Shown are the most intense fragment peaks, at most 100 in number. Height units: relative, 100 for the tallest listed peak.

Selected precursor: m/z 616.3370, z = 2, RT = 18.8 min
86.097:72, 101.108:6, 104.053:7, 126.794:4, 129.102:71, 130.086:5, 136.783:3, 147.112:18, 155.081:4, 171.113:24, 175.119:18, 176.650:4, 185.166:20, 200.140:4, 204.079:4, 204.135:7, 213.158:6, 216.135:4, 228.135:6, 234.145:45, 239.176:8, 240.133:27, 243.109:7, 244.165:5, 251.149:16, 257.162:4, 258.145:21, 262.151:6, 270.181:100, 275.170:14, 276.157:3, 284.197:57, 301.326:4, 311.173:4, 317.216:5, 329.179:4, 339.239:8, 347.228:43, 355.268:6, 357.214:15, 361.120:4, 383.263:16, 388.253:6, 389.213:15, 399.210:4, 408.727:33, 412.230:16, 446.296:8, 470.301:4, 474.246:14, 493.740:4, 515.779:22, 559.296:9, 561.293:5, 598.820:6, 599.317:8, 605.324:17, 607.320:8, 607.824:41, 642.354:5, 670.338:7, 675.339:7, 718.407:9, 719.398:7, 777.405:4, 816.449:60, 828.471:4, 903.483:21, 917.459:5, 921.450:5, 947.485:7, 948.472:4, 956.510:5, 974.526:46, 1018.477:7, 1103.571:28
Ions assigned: L/I immonium (86.097) | a(1) (101.108) | y(1) (175.119) | b(2)-18 (240.133) | b(2) (258.145) | b(3)-18 (311.173) | b(3) (329.179) | y(5) (605.324) | prec-18(2+) (607.320) | prec-17(2+) (607.824) | y(6) (718.407) | y(7)-18 (828.471) | y(8) (903.483) | b(9) (956.510) | y(9) (974.526) | y(10) (1103.571)
Candidates, best first:
#1 KEAGQLSELTR, probability 0.99
Theoretical neutral mass: 1230.6568 Da
Error: +2.1 ppm
Backbone bonds with an ion: 7 of 10
Source protein: Apolipophorin (PSYICH_LOCUS3168, A0A9P0CET2)
Location: 2468-2478
Likely co-fragmented peptide: IGIMPGHIHQK (2+), giving y(1) (147.112) | b(2) (171.113) | y(2) (275.170) | b(3) (284.197) | y(3) (412.230) | y(6) (719.398) | y(7) (816.449) | y(8) (947.485)

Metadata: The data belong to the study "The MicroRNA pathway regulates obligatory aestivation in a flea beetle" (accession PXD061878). Organism(s): Psylliodes chrysocephalus. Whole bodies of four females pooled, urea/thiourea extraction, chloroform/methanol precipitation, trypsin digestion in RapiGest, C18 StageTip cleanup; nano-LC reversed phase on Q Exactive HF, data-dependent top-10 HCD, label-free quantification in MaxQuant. Conditions of this sample: material: whole body, adult females (pool of 4). Enzyme: trypsin. Fragmented using HCD.